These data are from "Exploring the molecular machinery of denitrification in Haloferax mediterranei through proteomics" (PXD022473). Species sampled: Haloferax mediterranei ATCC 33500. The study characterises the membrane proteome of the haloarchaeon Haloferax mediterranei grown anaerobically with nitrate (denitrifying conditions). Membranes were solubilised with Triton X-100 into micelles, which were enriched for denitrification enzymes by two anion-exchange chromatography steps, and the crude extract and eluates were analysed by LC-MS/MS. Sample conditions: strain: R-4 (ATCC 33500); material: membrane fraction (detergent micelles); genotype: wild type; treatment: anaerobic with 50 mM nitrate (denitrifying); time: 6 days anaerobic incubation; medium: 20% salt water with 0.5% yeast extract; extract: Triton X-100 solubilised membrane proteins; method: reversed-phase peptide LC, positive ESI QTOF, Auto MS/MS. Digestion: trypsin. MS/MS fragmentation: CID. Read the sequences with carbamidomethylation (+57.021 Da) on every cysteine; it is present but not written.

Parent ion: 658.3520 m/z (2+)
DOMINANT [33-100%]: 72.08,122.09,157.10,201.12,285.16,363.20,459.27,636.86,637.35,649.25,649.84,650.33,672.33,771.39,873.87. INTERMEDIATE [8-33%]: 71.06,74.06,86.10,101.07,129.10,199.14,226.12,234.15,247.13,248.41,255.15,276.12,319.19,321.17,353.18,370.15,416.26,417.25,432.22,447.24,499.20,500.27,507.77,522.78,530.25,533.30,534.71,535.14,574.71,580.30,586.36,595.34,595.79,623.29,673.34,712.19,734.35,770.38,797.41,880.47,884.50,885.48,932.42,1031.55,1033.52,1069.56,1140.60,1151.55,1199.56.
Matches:
1. [Carbamyl]-LQFIVHVDSSK: good
Modified residues: carbamylation on the N-terminus; Elemental formula: C59H94N16O18; Monoisotopic mass: 1314.6932 Da; Error: -2.9 ppm; Matched intensity: 31%; Bond coverage: 7 of 10; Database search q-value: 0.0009; From protein: Large ribosomal subunit protein uL23 (rplW, I3R7Q7); Observed mass: 1314.689 Da
Peak identities: 72.08 is Imm-V, 86.10 is Imm-L/I, 101.07 is Imm-Q, 157.10 is b1, 234.15 is y2, 285.16 is b2, 321.17 is y3, 432.22 is b3, 507.77 is y9-NH3^2+, 580.30 is y10^2+, 649.84 is precursor-NH3^2+, 672.33 is y6, 771.39 is y7, 1031.55 is y9